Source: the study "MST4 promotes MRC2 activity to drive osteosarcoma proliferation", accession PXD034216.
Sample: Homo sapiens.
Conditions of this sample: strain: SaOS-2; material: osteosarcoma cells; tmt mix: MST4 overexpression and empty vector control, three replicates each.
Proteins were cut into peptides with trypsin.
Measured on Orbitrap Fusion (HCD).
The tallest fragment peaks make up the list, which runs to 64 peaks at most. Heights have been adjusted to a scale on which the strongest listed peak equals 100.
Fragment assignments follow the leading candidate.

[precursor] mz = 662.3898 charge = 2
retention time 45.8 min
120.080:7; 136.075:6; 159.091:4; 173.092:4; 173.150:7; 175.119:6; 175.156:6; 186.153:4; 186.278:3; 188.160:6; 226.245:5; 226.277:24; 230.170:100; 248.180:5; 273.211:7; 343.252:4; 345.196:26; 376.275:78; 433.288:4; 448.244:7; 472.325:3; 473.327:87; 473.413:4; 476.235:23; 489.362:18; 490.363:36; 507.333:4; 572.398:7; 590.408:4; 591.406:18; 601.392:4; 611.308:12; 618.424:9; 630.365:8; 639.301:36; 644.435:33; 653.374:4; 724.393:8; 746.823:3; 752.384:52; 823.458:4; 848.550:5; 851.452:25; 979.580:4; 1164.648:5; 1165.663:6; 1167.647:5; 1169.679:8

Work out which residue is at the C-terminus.
Lysine (K).

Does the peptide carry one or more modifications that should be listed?
Yes, record a TMT 6/10/11-plex tag on the N-terminus and a TMT 6/10/11-plex tag on K7.

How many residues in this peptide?
It has 7 residues.

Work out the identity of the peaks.
tag ion 230.170; y2 473.327; y1 376.275; b4 752.384; b3 639.301; b1 345.196; b5 851.452; b2 476.235; a3 611.308; a4 724.393; a2 448.244; y3 572.398; Imm-Y 136.075; y5 848.550; p-18^2 653.374; a5 823.458; y6 979.580

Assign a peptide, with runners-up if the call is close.
(tmt)-DMYLVPK(tmt)
Assignment confidence: secure, 99%
Could also be: n/a

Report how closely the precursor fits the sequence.
-1.8 ppm, based on a calculated m/z of 662.3910.

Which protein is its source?
DNA-directed RNA polymerase III subunit RPC3 (POLR3C, Q9BUI4), residues 186 to 192.

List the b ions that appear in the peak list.
b1, b2, b3, b4 and b5.